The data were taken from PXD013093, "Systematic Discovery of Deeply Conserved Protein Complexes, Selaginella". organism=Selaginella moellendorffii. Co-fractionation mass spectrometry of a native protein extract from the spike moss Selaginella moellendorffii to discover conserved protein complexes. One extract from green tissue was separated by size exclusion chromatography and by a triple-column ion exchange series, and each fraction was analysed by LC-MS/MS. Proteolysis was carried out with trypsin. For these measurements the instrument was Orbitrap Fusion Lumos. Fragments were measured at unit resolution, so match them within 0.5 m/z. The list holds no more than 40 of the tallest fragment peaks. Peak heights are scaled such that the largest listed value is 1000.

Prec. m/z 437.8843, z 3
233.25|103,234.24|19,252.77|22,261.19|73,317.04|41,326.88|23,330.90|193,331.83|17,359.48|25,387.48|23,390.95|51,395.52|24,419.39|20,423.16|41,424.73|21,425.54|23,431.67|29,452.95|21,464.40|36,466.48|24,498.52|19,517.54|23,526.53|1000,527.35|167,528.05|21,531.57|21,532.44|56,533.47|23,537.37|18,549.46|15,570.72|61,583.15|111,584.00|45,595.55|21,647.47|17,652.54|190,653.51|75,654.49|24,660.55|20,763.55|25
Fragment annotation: {"452.95": "y8^2", "526.53": "y9^2", "261.19": "b2", "233.25": "a2", "583.15": "y10^2 or b10^2"}
Interpretation: FLFDAAESHFK, very high
Modifications: none
Monoisotopic mass: 1310.6295 Da
Bonds covered: 2 of 10
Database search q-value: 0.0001
Observed mass: 1310.631 Da
Residues whose order the peaks leave open: F1-L2, D4-K11